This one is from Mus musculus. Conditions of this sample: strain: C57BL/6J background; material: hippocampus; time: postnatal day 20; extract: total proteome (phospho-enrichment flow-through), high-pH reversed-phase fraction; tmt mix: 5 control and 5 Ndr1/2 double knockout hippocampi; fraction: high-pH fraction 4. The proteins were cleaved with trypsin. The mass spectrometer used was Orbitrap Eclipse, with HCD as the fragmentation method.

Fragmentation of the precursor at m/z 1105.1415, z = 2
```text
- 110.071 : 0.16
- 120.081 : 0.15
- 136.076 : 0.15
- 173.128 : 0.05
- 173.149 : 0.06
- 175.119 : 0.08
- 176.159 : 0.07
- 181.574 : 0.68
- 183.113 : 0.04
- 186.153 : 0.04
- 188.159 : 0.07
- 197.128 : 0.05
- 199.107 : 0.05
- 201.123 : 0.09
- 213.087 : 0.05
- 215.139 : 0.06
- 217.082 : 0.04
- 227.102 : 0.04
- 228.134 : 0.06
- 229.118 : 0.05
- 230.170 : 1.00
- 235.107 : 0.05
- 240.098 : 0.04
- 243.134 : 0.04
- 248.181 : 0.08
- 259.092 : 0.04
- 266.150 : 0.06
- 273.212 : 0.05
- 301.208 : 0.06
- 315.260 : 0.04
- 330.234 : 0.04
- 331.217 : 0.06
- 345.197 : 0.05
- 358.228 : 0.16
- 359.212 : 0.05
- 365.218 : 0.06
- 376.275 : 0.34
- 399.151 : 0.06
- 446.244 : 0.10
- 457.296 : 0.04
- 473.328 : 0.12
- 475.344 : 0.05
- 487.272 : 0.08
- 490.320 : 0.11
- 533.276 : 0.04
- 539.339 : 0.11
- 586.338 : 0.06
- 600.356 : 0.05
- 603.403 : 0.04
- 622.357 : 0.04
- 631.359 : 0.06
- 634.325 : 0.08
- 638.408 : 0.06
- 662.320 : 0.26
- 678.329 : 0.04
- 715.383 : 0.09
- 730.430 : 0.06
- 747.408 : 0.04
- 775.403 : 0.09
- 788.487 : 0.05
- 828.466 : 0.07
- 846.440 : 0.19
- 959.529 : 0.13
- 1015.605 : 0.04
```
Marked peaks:
Imm-Y	136.076
cleaved tag	230.170
b1	331.217
y1	376.275
b2	446.244
b3	533.276
y2	539.339
a4	634.325
y3	638.408
b4	662.320
a5	747.408
b5	775.403
b6	846.440
b7	959.529
Possible sequences:
#1 (+229.16)-TDSEIALLEGLTVVYK(+229.16) (prob. 99%)
Modified residues: a TMT 6/10/11-plex tag on the N-terminus and a TMT 6/10/11-plex tag on K16; Chemical formula: C95[13C]8H171N19[15N]2O31; Matched intensity: 42%; Cleavages seen: 10 of 15; Taxon: Mus musculus; Order taken from the database: L8-V13